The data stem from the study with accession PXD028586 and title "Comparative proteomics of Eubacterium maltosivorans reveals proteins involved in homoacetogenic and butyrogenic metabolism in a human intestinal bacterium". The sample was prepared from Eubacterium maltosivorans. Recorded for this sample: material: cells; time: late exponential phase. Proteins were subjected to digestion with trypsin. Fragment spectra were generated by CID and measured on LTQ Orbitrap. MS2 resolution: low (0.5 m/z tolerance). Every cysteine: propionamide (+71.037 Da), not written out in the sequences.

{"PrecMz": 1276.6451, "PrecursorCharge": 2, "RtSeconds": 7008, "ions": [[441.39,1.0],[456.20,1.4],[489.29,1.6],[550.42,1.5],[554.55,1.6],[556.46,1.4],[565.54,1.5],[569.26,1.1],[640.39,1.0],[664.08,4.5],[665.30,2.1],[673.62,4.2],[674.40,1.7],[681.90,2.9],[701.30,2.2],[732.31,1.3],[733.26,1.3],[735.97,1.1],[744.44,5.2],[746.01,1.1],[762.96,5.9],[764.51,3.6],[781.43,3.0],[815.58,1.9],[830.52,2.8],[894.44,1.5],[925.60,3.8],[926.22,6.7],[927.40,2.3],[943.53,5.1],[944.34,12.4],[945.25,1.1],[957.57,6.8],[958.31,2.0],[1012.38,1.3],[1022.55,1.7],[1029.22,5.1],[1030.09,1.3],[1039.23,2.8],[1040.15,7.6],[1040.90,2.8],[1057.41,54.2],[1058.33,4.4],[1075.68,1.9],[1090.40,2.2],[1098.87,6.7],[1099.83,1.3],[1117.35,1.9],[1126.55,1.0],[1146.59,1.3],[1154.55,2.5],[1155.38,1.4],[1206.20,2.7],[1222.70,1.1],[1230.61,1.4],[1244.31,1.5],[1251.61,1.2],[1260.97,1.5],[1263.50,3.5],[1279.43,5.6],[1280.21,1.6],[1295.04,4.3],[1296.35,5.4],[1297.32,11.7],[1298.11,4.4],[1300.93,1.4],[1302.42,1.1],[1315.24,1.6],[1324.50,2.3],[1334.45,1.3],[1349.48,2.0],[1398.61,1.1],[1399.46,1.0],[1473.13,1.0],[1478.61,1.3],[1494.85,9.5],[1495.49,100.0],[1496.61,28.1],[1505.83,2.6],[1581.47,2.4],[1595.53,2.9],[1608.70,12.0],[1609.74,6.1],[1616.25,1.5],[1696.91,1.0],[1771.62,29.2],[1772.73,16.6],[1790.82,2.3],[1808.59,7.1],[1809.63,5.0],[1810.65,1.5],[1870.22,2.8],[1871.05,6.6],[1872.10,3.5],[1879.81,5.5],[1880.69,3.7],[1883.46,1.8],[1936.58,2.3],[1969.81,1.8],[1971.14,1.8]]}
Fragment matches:
y7 744.44
y9 957.57
y13 1495.49
y14 1608.70
y15 1771.62
b7 781.43
b8 944.34
b9 1057.41
b10 1154.55
b13 1595.53
b15 1808.59
b16 1879.81
b6-H2O 664.08
b8-H2O 926.22
b15-H2O 1790.82
b8+i 945.25
b9+i 1058.33
b10+i 1155.38
y13+i 1496.61
y14+i 1609.74
y15+i 1772.73
b15+i 1809.63
b16+i 1880.69
Candidate peptides:
#1 ELNPEVVYIPDYYNVAGPIMQK	99%
Chemical formula: C118H178N26O35S
Theoretical neutral mass: 2551.2669 Da
Protein: Amino acid-binding protein (CPZ25_019040, A0A4P9CEZ6)
Location: 229-250
Organism: Eubacterium maltosivorans
Order not shown by the fragments: E1-V7, D11-Y13, N14-V15, G17-K22